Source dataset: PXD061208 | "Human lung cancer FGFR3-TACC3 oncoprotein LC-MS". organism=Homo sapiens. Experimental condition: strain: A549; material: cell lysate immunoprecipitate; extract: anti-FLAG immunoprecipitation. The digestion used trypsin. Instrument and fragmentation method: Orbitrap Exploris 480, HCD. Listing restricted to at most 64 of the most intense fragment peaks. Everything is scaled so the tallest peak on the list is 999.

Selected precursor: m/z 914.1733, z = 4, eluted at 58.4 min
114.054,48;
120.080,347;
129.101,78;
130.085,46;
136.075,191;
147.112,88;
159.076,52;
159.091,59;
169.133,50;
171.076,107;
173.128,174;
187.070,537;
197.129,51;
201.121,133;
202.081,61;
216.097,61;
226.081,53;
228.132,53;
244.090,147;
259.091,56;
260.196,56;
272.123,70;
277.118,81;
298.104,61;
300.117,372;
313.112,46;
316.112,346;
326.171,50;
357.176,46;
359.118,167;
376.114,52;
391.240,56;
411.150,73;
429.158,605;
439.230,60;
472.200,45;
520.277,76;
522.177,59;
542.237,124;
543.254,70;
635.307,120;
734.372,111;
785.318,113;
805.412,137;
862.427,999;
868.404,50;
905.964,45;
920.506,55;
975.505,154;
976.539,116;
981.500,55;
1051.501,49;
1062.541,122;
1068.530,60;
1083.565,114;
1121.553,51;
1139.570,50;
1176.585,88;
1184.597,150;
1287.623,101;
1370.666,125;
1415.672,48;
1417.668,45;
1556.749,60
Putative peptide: [Acetyl]-AGEEINEDYPVEIHEYLSAFENSIGAVDEMLK (secure, 99%)
Theoretical neutral mass: 3652.6767 Da
Precursor error: -3.4 ppm
Cleavages seen: 17 of 31
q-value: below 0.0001
Taxon: Homo sapiens
Observed mass: 3652.664 Da
Order taken from the database: N6-E7, D8-E21
Ions assigned:
114.054,48 [b1];
120.080,347 [Imm-F];
129.101,78 [y1-H2O];
130.085,46 [y1-NH3];
136.075,191 [Imm-Y];
147.112,88 [y1];
159.076,52 [internal-SA];
159.091,59 [none];
169.133,50 [internal-PV-CO];
171.076,107 [b2];
173.128,174 [internal-LS-CO];
187.070,537 [internal-GE];
197.129,51 [internal-PV];
201.121,133 [internal-LS];
202.081,61 [internal-NS];
216.097,61 [internal-NE-CO];
226.081,53 [internal-NE-H2O];
228.132,53 [internal-IN];
244.090,147 [internal-NE];
259.091,56 [internal-EE];
260.196,56 [y2];
272.123,70 [a3];
277.118,81 [internal-FE];
298.104,61 [internal-GEE-H2O];
300.117,372 [b3];
313.112,46 [none];
316.112,346 [internal-GEE];
326.171,50 [internal-PVE];
357.176,46 [internal-EIN];
359.118,167 [internal-NED];
376.114,52 [internal-DEM];
391.240,56 [y3];
411.150,73 [b4-H2O];
429.158,605 [b4];
439.230,60 [none];
472.200,45 [internal-INED];
520.277,76 [y4];
522.177,59 [internal-NEDY];
542.237,124 [b5];
543.254,70 [internal-IHEY];
635.307,120 [y5];
734.372,111 [y6];
785.318,113 [b7];
805.412,137 [y7];
862.427,999 [y8];
868.404,50 [none];
905.964,45 [none];
920.506,55 [none];
975.505,154 [y9];
976.539,116 [none];
981.500,55 [none];
1051.501,49 [none];
1062.541,122 [y10];
1068.530,60 [none];
1083.565,114 [none];
1121.553,51 [none];
1139.570,50 [none];
1176.585,88 [y11];
1184.597,150 [none];
1287.623,101 [y12-H2O];
1370.666,125 [none];
1415.672,48 [none];
1417.668,45 [none];
1556.749,60 [none]